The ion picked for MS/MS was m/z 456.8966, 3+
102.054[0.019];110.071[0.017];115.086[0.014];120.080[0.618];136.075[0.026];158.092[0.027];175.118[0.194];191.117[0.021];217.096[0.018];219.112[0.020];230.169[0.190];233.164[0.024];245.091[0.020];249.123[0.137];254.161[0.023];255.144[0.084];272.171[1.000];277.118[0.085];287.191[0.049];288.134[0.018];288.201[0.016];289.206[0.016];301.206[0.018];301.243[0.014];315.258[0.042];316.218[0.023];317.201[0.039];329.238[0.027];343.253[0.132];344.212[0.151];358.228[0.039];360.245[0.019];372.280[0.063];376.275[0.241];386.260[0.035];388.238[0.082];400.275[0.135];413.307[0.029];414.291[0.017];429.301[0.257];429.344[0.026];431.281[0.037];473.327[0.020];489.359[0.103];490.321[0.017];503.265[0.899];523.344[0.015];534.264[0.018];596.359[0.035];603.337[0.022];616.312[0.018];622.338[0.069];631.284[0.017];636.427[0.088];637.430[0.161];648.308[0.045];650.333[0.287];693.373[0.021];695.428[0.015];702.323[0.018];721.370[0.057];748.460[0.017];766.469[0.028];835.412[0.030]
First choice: [+229.1629]-SADFANFDPR (99%)
Modified residues: a TMT 6/10/11-plex tag on the N-terminus | Molecular formula: C58[13C]4H90N15[15N]O19 | Explained intensity: 63% | Bond coverage: 8 of 9 | Residues the ladder does not order: F7-D8
Explained peaks:
mz,ion
272.171,y(2)
503.265,b(3)
120.080,imm F
650.333,b(4)
175.118,y(1)
230.169,tag ion
255.144,y(2)-17
388.238,b(2)
622.338,a(4)
721.370,b(5)
648.308,y(5)
317.201,b(1)
835.412,b(6)
158.092,y(1)-17
254.161,y(2)-18
191.117,FA-28 internal
693.373,a(5)
219.112,FA internal
360.245,a(2)
702.323,y(6)-17
534.264,y(4)
631.284,y(5)-17
289.206,a(1)

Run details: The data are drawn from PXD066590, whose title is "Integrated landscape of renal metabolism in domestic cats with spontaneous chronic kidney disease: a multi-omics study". Organism: Felis catus. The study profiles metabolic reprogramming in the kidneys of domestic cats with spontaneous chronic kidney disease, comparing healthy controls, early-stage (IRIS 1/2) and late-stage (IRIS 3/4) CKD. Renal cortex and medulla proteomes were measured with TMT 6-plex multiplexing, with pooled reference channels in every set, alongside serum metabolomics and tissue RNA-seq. Sample conditions: material: kidney cortex. Digestion was done with trypsin. What were the spectra measured on? Orbitrap Fusion Lumos.